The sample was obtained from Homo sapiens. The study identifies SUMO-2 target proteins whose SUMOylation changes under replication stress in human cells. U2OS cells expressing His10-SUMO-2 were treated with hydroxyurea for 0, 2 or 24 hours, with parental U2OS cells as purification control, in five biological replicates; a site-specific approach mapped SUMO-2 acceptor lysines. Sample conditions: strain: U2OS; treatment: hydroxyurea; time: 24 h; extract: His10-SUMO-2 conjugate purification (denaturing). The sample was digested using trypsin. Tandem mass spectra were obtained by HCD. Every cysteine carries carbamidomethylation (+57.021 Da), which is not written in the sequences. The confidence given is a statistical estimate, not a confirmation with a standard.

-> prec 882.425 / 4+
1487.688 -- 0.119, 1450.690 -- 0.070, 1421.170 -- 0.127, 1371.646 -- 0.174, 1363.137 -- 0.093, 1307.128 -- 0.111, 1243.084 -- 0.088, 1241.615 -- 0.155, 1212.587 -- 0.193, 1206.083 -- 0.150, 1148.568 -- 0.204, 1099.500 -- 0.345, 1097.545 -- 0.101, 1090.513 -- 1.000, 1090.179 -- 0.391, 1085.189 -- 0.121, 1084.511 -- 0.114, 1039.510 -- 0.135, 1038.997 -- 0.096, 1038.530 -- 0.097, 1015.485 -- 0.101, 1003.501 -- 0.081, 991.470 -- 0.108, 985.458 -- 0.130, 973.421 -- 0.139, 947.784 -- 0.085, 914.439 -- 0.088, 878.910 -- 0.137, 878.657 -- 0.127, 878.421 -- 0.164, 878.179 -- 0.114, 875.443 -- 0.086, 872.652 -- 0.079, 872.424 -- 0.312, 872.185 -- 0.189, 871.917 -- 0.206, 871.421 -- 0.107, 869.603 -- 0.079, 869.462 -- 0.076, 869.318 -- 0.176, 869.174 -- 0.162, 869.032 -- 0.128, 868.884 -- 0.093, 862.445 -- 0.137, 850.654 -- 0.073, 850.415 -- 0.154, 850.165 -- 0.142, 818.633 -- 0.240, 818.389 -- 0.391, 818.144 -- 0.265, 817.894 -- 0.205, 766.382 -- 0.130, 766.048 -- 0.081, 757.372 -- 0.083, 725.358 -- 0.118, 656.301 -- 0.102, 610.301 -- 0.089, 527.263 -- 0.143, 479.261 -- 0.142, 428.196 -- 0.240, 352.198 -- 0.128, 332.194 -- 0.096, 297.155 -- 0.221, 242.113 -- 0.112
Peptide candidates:
- [+43.0058]-SKPGAAMVEMADGYAVDRAITHLNNNFMFGQK (confidence 99%)
Formula: C152H236N44O47S3 | Theoretical neutral mass: 3525.6592 Da | Bonds covered: 19 of 31 | From protein: Heterogeneous nuclear ribonucleoprotein L (HNRNPL, P14866) | Position in protein: 417-448 | Species: Homo sapiens | Neutral mass: 3525.671 Da | Order taken from the database: S1-K2, P3-A6, G13-Y14, A15-D17, R18-I20, T21-H22, G30-K32
Annotation:
- y3+ +GQK, 332.194
- y4+ +F, 479.261
- y5+ +M, 610.301
- y6+ +F, 757.372
- y7+ +N, 871.421
- y8+ +N, 985.458
- y9+ +N, 1099.500
- y10+ +L, 1212.587
- y12+ +TH, 1450.690
- y18++, 1038.530
- y20++ +GY, 1148.568
- y20+++, 766.048
- y21++ +D, 1206.083
- y22++ +A, 1241.615
- y23++ +M, 1307.128
- y24++ +E, 1371.646
- y25++ +V, 1421.170
- y25+++, 947.784
- y26+++ +M, 991.470
- y30+++, 1090.179
- y30++++, 817.894
- b9+, 914.439
- b17++, 868.884
- b20++ +RAI, 1038.997
- y24-NH3++, 1363.137
- b2-NH3+, 242.113
- prec-NH3++++, 878.179
- internal PGAA, 297.155
- internal ITH, 352.198
- internal PGAAM, 428.196
- internal PGAAMV, 527.263
- y20+++ isotope, 766.382
- y30++++ isotope, 818.144
- y30++++ 2nd isotope, 818.389
- y30++++ 3rd isotope, 818.633
- y30+++ isotope, 1090.513